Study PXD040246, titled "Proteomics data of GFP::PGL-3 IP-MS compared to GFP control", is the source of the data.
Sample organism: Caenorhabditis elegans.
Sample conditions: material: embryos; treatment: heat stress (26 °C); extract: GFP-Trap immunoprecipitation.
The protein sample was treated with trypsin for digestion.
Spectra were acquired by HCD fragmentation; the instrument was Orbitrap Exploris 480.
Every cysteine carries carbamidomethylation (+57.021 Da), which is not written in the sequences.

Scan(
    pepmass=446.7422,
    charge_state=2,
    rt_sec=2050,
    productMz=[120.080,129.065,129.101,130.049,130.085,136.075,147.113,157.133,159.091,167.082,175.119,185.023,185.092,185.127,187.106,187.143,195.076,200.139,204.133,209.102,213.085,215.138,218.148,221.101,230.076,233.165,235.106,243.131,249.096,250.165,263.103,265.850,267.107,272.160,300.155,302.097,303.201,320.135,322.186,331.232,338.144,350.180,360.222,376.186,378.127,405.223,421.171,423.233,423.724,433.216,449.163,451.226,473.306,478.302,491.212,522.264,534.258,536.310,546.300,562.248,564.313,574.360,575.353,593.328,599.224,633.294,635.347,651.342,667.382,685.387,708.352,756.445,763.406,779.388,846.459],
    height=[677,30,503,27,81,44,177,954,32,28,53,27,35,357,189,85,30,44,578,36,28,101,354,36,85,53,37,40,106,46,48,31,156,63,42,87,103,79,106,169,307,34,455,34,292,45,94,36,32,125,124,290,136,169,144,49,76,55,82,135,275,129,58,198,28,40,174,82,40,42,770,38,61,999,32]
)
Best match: LADDFLAK
Est. probability: 99%
Molecular formula: C41H65N9O13
Monoisotopic mass: 891.4702 Da
Share of listed intensity explained: 56%
Bonds covered: 7 of 7
Precursor neutral mass: 891.470 Da
Interpreted peaks: 147.113 y1, 218.148 y2, 331.232 y3, 478.302 y4, 593.328 y5, 708.352 y6, 779.388 y7, 185.127 b2, 300.155 b3, 562.248 b5, 129.101 y1-H2O, 130.085 y1-NH3, 200.139 y2-H2O, 157.133 a2, 272.160 a3, 235.106 int. DF-CO, 263.103 int. DF, 302.097 int. ADD, 376.186 int. DFL, 378.127 int. DDF, 449.163 int. ADDF, 491.212 int. DDFL, 120.080 Imm-F